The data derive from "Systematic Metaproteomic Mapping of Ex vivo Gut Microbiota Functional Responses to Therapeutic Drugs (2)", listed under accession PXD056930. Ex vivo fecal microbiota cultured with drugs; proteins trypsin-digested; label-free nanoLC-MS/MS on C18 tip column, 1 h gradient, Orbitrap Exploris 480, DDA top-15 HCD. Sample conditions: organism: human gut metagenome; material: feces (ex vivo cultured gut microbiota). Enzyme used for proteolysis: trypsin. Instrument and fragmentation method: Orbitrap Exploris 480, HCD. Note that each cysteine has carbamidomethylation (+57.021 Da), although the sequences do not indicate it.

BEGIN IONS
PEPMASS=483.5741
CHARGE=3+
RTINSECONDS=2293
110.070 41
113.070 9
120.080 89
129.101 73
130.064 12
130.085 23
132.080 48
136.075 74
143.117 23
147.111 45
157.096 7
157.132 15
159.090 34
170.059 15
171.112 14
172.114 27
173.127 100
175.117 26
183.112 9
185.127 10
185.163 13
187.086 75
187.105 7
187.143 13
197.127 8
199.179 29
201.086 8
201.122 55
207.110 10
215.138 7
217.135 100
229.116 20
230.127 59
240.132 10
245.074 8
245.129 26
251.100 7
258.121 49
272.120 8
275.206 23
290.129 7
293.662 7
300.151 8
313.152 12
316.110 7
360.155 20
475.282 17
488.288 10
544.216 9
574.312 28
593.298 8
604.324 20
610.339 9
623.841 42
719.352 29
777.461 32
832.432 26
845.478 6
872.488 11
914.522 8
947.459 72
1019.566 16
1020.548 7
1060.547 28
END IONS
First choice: AWMLDLDEAEKK (very strong, 98%)
Elemental formula: C64H101N15O21S
Theoretical neutral mass: 1447.7017 Da
Precursor mass error: -0.9 ppm
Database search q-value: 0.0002
Order taken from the database: A1-W2, A9-E10
Assigned peaks:
ion	m/z
y1-H2O	129.101
y1-NH3	130.085
y1	147.111
immonium W	159.090
a2	230.127
b2	258.121
y2	275.206
y5-H2O^2	293.662
internal-DEA	316.110
internal-MLD	360.155
y4	475.282
y5	604.324
y6	719.352
y7	832.432
y8	947.459
y9	1060.547